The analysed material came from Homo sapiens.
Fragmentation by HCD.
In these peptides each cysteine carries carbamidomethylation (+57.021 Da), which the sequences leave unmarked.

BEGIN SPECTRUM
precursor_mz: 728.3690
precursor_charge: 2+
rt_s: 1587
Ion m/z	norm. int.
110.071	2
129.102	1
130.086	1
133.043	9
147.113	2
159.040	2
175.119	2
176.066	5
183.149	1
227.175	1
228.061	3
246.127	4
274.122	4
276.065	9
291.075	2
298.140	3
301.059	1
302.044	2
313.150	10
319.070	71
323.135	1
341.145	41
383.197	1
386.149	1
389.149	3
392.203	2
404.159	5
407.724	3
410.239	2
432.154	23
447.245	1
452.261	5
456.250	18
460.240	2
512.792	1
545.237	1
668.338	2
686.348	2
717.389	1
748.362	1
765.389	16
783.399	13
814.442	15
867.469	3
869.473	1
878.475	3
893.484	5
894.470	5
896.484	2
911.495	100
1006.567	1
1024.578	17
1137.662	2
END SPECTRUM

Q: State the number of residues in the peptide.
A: Length: 12 residues.

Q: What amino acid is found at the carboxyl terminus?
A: That is lysine (K).

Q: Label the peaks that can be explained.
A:
ion	m/z
y_1-18	129.102
y_1-17	130.086
imm(C(cam))	133.043
y_1	147.113
b_1	159.040
internal IL	227.175
internal CI-28	246.127
internal CI	274.122
a_2	291.075
b_2-18	301.059
b_2	319.070
a_3	404.159
y_7^2	407.724
b_3	432.154
y_8-18^2	447.245
internal PPTR	452.261
y_8^2	456.250
y_4	460.240
y_9^2	512.792
b_4	545.237
internal PTRPTD	668.338
y_6	717.389
y_7	814.442
y_8-18	893.484
y_8-17	894.470
y_8	911.495
y_9-18	1006.567
y_9	1024.578
y_10	1137.662

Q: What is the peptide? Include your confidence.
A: [Carbamyl]-DCILPPTRPTDK
How sure: very high
Alternatives: none

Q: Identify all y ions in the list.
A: y1, y4, y6, y7, y8, y9 and y10.

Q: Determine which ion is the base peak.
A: For m/z 911.495, the assignment is y_8: the last 8 residues (PPTRPTDK), charge 1+.

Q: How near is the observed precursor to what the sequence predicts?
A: The expected m/z is 728.3667, making the error +3.2 ppm.